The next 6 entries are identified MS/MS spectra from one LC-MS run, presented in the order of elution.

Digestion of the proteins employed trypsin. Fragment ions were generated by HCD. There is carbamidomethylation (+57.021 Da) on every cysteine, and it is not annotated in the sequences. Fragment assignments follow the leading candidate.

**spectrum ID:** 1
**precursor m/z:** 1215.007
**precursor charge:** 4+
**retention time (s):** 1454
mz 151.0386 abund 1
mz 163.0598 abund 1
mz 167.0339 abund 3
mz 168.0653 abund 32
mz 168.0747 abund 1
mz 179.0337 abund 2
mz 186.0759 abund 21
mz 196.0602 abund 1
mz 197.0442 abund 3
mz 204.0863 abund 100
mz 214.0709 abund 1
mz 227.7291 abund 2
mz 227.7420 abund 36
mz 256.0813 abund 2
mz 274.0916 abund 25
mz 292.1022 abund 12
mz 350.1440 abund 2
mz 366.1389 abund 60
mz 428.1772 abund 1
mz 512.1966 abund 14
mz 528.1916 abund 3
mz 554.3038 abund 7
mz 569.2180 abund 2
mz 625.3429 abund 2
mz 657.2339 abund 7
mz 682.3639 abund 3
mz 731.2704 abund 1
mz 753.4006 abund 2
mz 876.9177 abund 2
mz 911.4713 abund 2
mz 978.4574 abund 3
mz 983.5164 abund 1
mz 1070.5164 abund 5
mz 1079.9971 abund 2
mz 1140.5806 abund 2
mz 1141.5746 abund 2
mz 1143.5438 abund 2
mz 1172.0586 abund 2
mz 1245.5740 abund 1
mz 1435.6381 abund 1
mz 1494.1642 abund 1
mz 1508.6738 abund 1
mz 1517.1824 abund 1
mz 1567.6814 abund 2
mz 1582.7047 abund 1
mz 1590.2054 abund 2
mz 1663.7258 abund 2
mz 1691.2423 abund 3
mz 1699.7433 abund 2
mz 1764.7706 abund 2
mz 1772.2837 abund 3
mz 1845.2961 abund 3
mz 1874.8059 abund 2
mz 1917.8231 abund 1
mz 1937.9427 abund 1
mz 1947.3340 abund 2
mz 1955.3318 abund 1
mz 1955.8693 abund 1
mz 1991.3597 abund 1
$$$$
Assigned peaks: y5 (554.3038) | y6 (625.3429) | y7 (682.3639) | y8 (753.4006) | y10 (911.4713) | y13 (1140.5806) | y20 2+ (876.9177) | oxonium HexNAc-2H2O (168.0653) | oxonium HexNAc-H2O (186.0759) | oxonium HexNAc (204.0863) | oxonium NeuAc-H2O (274.0916) | oxonium NeuAc (292.1022) | oxonium HexHexNAc (366.1389) | oxonium HexHexNAcFuc (512.1966) | oxonium Hex2HexNAc (528.1916) | oxonium HexHexNAcNeuAc (657.2339) | Y1 2+ (1070.5164) | Y1+Fuc 2+ (1143.5438) | Y2 2+ (1172.0586) | int(PGGTD) (428.1772) | y13 13C (1141.5746)
Peptide call: ALPGGTDN[Glycan:HexNAc6Hex6Fuc1NeuAc2]ASAASAAGAPGPQR with an M+1 precursor
How sure: highly likely, 90%
Also possible: none close
Elemental formula: C191H311N35O110; Calculated monoisotopic mass: 4854.9818 Da; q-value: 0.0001

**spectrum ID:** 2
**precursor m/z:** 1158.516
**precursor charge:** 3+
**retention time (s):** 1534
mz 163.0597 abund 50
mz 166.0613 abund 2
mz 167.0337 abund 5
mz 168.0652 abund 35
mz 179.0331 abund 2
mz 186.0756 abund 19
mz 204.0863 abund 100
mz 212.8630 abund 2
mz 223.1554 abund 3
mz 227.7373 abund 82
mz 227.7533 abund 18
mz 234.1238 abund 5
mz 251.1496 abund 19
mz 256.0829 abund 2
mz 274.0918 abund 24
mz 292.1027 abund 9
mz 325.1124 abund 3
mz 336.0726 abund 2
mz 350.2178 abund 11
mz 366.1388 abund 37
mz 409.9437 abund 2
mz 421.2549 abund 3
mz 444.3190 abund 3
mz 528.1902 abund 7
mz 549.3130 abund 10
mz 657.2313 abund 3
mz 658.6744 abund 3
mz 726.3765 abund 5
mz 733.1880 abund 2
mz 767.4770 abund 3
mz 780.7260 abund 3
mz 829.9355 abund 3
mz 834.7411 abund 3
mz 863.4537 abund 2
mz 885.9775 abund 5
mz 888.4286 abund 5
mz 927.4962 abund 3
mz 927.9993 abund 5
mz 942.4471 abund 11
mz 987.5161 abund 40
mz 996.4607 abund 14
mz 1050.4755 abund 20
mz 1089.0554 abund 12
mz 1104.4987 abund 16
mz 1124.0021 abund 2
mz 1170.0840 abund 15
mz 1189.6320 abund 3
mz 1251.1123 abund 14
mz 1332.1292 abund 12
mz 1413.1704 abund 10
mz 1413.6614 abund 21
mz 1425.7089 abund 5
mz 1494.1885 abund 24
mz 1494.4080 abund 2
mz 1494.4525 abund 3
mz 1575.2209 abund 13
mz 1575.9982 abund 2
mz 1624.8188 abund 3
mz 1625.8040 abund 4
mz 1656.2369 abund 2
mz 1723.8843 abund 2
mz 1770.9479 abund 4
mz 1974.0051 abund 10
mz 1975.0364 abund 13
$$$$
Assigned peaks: y4 (444.3190) | y7 (767.4770) | b2 (251.1496) | b3 (350.2178) | b4 (421.2549) | b5 (549.3130) | a2 (223.1554) | oxonium HexNAc-2H2O (168.0652) | oxonium HexNAc-H2O (186.0756) | oxonium HexNAc (204.0863) | oxonium HexHexNAc (366.1388) | oxonium Hex2HexNAc (528.1902) | Y1 3+ (658.6744) | Y2 3+ (726.3765) | Y0 2+ (885.9775) | Y5 3+ (888.4286) | Y1 2+ (987.5161) | Y2 2+ (1089.0554) | Y3 2+ (1170.0840) | Y4 2+ (1251.1123) | Y5 2+ (1332.1292) | Y0 (1770.9479)
Peptide call: LHVAQPENDSHVALLK, glycosylated (about 1703 Da of glycan, composition uncertain)
How sure: highly likely, 90%
Also possible: none close

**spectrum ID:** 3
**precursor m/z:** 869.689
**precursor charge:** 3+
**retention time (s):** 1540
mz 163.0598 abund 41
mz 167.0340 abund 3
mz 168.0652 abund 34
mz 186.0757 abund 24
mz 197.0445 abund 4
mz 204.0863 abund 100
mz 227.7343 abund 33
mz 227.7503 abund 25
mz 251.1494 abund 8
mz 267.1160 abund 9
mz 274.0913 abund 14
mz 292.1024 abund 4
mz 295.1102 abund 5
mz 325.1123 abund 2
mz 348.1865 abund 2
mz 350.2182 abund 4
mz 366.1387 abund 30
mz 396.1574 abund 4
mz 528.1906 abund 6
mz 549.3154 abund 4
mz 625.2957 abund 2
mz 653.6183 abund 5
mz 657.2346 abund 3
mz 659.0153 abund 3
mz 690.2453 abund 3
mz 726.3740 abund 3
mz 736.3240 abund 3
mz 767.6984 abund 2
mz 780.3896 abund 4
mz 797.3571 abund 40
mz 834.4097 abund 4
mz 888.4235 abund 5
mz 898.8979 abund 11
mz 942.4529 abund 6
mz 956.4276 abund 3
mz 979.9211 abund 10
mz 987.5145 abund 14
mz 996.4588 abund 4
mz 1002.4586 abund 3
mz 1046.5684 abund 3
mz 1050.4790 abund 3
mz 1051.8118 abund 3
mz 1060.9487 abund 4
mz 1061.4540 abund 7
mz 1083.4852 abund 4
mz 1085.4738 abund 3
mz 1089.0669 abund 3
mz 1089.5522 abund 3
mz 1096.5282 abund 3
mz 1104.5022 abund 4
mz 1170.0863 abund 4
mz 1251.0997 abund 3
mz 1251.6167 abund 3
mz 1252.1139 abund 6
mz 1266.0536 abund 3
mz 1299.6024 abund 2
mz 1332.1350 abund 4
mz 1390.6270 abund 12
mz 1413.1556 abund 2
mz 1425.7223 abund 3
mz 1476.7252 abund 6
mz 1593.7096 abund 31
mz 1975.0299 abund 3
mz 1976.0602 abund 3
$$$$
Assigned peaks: y3 (348.1865) | y5 (625.2957) | y9 (1096.5282) | b2 (295.1102) | b3 (396.1574) | y6-NH3 (736.3240) | a2 (267.1160) | oxonium HexNAc-2H2O (168.0652) | oxonium HexNAc-H2O (186.0757) | oxonium HexNAc (204.0863) | oxonium HexHexNAc (366.1387) | oxonium Hex2HexNAc (528.1906) | Y3 3+ (653.6183) | Y1 2+ (797.3571) | Y2 2+ (898.8979) | Y3 2+ (979.9211) | Y4 2+ (1060.9487) | Y0 (1390.6270) | Y1 (1593.7096) | Y4 2+ 13C (1061.4540)
Peptide call: MYTLEQYNNSK with an N-glycan of about 1216 Da, composition not settled
How sure: highly likely, 90%
Also possible: none close

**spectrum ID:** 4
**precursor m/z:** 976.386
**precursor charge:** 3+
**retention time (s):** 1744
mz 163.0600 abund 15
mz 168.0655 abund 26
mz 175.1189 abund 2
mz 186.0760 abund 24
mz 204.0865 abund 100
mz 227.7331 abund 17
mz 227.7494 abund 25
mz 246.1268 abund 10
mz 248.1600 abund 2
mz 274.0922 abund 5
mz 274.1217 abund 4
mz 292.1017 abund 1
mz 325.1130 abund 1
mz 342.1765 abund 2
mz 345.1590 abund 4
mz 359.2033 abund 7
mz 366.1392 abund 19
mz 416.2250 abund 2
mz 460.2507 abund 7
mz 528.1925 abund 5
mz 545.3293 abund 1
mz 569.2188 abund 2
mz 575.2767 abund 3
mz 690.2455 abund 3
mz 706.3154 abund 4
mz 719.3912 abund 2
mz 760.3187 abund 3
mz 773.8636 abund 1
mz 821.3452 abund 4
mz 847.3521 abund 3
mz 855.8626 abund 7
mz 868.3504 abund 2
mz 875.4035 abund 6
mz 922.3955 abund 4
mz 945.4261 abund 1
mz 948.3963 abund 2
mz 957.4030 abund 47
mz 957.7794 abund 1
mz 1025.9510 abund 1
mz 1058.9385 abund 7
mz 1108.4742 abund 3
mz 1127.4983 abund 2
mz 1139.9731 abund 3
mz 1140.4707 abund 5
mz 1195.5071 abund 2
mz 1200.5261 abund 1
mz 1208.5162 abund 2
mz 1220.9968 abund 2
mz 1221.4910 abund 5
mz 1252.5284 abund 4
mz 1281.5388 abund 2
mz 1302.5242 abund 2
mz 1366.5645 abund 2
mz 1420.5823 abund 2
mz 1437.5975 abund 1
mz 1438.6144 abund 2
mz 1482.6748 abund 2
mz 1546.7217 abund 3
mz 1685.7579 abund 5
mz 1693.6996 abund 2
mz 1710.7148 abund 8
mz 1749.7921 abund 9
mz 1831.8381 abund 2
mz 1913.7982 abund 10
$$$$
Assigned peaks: y1 (175.1189) | y3 (359.2033) | y4 (460.2507) | y5 (575.2767) | y6 (706.3154) | y7 (821.3452) | y8 (922.3955) | y9 (1108.4742) | y10 (1195.5071) | y11 (1252.5284) | y12 (1366.5645) | y13 (1437.5975) | b2 (274.1217) | b3 (345.1590) | y3-NH3 (342.1765) | y13-NH3 (1420.5823) | a2 (246.1268) | oxonium HexNAc-2H2O (168.0655) | oxonium HexNAc-H2O (186.0760) | oxonium HexNAc (204.0865) | oxonium HexHexNAc (366.1392) | oxonium Hex2HexNAc (528.1925) | Y3 3+ (760.3187) | Y0 2+ (855.8626) | Y5 3+ (868.3504) | Y1 2+ (957.4030) | Y2 2+ (1058.9385) | Y3 2+ (1139.9731) | Y4 2+ (1220.9968) | Y0 (1710.7148) | Y1 (1913.7982) | Y3 2+ 13C (1140.4707) | Y4 2+ 13C (1221.4910)
Peptide call: CLANGSWTDMDTPSR with an N-glycan of about 1216 Da, composition not settled
How sure: highly likely, 90%
Also possible: none close

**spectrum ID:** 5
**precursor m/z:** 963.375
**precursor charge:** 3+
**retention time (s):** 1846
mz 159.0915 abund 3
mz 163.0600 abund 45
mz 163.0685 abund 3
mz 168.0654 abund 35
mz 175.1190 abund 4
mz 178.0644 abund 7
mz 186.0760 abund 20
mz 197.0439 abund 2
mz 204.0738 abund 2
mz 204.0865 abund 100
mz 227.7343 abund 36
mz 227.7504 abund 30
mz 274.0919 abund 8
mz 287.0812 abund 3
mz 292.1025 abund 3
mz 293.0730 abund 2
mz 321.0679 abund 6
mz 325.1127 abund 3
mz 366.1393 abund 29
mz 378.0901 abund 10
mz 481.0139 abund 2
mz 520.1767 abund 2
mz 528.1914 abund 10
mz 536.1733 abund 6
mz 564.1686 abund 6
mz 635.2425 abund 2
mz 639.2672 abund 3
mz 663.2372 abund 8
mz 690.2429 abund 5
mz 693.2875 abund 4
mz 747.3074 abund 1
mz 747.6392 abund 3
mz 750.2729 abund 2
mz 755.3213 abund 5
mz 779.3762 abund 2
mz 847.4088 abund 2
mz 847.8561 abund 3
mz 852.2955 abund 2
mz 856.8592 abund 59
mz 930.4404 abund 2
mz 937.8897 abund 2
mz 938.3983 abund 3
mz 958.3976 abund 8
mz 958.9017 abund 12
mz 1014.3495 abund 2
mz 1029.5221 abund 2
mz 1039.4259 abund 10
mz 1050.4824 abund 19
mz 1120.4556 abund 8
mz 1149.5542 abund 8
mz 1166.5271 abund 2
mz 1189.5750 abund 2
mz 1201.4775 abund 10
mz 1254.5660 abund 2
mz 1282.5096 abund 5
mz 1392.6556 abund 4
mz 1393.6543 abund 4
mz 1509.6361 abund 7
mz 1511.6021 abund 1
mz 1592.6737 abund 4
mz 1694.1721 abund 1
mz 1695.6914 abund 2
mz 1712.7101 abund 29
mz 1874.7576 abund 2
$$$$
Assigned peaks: y1 (175.1190) | y7 (847.4088) | y10 (1189.5750) | b2 (321.0679) | b3 (378.0901) | b4 (564.1686) | b5 (663.2372) | b6 (750.2729) | a2 (293.0730) | a4 (536.1733) | a5 (635.2425) | oxonium HexNAc-2H2O (168.0654) | oxonium HexNAc-H2O (186.0760) | oxonium HexNAc (204.0865) | oxonium HexHexNAc (366.1393) | oxonium Hex2HexNAc (528.1914) | Y2 3+ (639.2672) | Y3 3+ (693.2875) | Y4 3+ (747.3074) | Y0 2+ (755.3213) | Y1 2+ (856.8592) | Y2 2+ (958.3976) | Y3 2+ (1039.4259) | Y4 2+ (1120.4556) | Y5 2+ (1201.4775) | Y0 (1509.6361) | Y1 (1712.7101) | W immonium (159.0915) | Y4 3+ 13C (747.6392) | Y2 2+ 13C (958.9017)
Peptide call: CCGWVSPSNWTR, glycosylated (about 1378 Da of glycan, composition uncertain)
How sure: highly likely, 90%
Also possible: none close

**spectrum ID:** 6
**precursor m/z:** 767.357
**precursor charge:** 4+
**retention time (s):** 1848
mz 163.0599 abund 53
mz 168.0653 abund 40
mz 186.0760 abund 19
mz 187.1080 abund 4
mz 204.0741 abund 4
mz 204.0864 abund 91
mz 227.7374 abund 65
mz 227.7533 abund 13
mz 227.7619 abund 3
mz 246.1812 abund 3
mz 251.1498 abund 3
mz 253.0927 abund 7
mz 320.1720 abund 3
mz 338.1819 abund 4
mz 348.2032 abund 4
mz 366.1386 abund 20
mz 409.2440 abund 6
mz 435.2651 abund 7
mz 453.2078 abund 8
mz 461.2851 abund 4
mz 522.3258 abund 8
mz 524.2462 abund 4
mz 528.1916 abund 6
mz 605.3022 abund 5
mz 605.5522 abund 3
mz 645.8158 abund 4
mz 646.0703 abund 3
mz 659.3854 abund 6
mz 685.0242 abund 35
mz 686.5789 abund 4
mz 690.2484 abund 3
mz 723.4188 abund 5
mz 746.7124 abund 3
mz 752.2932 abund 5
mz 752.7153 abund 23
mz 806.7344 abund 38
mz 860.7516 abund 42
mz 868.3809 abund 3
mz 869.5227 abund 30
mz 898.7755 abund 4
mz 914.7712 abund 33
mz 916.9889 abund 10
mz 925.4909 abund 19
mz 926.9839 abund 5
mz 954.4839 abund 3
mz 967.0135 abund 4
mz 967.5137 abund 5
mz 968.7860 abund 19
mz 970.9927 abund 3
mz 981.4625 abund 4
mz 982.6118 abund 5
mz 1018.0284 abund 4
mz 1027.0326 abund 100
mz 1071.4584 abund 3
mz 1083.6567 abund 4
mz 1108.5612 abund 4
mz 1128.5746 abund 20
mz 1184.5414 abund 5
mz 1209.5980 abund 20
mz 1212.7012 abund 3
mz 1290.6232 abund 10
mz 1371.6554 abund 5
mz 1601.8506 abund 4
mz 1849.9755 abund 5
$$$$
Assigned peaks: y2 (246.1812) | y3 (409.2440) | y4 (522.3258) | y5 (659.3854) | y7 (869.5227) | y7 2+ (435.2651) | y8 (982.6118) | y9 (1083.6567) | y10 (1212.7012) | b3 (338.1819) | b4 (453.2078) | b5 (524.2462) | b8 (868.3809) | b9 (981.4625) | b3-H2O (320.1720) | oxonium HexNAc-2H2O (168.0653) | oxonium HexNAc-H2O (186.0760) | oxonium HexNAc (204.0864) | oxonium HexHexNAc (366.1386) | oxonium Hex2HexNAc (528.1916) | Y3 4+ (605.3022) | Y4 4+ (645.8158) | Y1 3+ (685.0242) | Y2 3+ (752.7153) | Y3 3+ (806.7344) | Y4 3+ (860.7516) | Y5 3+ (914.7712) | Y0 2+ (925.4909) | Y1 2+ (1027.0326) | Y2 2+ (1128.5746) | Y3 2+ (1209.5980) | Y4 2+ (1290.6232) | Y5 2+ (1371.6554) | Y0 (1849.9755) | int(LH) (251.1498) | int(HD) (253.0927) | int(PLH) (348.2032) | int(LPLH) (461.2851) | int(PLHLYV) (723.4188) | Y3 4+ 13C (605.5522) | Y4 4+ 13C (646.0703)
Peptide call: LSHDAN[Glycan:HexNAc2Hex5]ETLPLHLYVK
How sure: highly likely, 90%
Also possible: none close
Elemental formula: C130H208N24O60; Calculated monoisotopic mass: 3065.3963 Da; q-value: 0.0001